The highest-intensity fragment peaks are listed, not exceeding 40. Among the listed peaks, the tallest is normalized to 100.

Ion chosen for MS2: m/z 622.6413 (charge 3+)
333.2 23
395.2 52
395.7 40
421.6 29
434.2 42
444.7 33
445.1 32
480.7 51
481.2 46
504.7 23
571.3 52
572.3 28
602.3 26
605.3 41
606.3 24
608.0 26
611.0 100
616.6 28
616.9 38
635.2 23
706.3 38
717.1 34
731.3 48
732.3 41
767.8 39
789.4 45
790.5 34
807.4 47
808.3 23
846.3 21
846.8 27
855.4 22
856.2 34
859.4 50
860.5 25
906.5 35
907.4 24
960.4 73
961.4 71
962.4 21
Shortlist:
- [TMTpro]-SENATVTQC[Carbamidomethyl]HTGTR	99%
Modified residues: a TMTpro tag on the N-terminus and carbamidomethylation on C9
Chemical formula: C68[13C]7H125N23[15N]2O28S
Precursor mass error: -0.1 ppm
Order not shown by the fragments: S1-N3, G12-T13
Interpreted peaks:
y8+: 960.4
y5+: 571.3
y8++: 480.7
y7+: 859.4
y6+: 731.3
b5+: 807.4
b5-H2O+: 789.4
y4+: 434.2
b11++: 767.8
b4+: 706.3
b6+: 906.5
b10++: 717.1
b13++: 846.8
y7+ M+1: 860.5
b6+ M+1: 907.4
b7++: 504.7
b3+: 635.2
y3+: 333.2
b5+ M+1: 808.3

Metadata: The specimen is from Streptomyces formicae. The sample: material: whole-cell biomass; medium: SFM agar; time: 5 days growth. The digesting enzyme was trypsin. Fragment spectra were generated by CID and measured on Orbitrap Eclipse. Fragment m/z values are accurate only to about 0.5.